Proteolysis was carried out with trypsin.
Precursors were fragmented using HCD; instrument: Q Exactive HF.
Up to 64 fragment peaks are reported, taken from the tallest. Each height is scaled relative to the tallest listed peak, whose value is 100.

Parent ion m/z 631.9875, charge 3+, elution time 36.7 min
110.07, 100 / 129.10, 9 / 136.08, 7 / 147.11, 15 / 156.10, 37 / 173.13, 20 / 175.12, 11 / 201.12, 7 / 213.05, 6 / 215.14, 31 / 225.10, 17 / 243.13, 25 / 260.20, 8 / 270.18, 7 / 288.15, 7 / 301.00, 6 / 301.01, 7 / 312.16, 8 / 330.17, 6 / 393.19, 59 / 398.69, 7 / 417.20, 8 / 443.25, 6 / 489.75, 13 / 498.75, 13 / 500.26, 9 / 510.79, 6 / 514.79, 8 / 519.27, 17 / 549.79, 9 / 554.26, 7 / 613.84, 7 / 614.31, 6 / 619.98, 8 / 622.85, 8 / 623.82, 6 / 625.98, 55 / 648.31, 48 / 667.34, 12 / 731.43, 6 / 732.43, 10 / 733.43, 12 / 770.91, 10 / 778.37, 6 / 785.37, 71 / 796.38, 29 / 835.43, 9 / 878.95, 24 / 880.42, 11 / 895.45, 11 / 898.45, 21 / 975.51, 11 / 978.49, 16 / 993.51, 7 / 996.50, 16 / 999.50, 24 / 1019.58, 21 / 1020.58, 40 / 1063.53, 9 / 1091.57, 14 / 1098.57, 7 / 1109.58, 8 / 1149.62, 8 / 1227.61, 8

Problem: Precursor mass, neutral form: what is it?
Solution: Evaluating 3 × (m/z − 1.00728) gives 1892.941 Da.

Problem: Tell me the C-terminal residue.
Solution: It is arginine (R).

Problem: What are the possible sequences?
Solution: {"HSEK[+72.0211]LEVTIHEMNVR": "fairly confident"}

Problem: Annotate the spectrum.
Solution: H immonium = 110.07 | internal-VT-CO = 173.13 | y1 = 175.12 | internal-VT = 201.12 | internal-TI = 215.14 | b2 = 225.10 | internal-LE = 243.13 | internal-EK[+72.0211]-H2O = 312.16 | internal-EK[+72.0211] = 330.17 | y6^2 = 393.19 | b6^2 = 398.69 | internal-SEK[+72.0211] = 417.20 | internal-EK[+72.0211]L = 443.25 | b8-H2O^2 = 489.75 | b8^2 = 498.75 | y8^2 = 500.26 | y4 = 519.27 | y9^2 = 549.79 | b4 = 554.26 | y10^2 = 614.31 | b10^2 = 623.82 | prec-H2O^3 = 625.98 | y5 = 648.31 | b5 = 667.34 | y12^2 = 770.91 | b6-H2O = 778.37 | y6 = 785.37 | b6 = 796.38 | y13^2 = 835.43 | y14^2 = 878.95 | b7 = 895.45 | y7 = 898.45 | b8-H2O = 978.49 | b8 = 996.50 | y8 = 999.50 | b9-H2O = 1091.57 | y9 = 1098.57 | b9 = 1109.58 | y10 = 1227.61

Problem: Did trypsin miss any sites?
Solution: Zero.

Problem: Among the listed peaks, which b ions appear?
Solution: b2, b4, b5, b6, b7, b8, b9 and b10.

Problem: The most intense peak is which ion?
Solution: That peak, m/z 110.07, is H immonium: the immonium ion of histidine.

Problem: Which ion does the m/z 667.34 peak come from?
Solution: At m/z 667.34: b5, corresponding to the first 5 residues (HSEKL), charge 1+.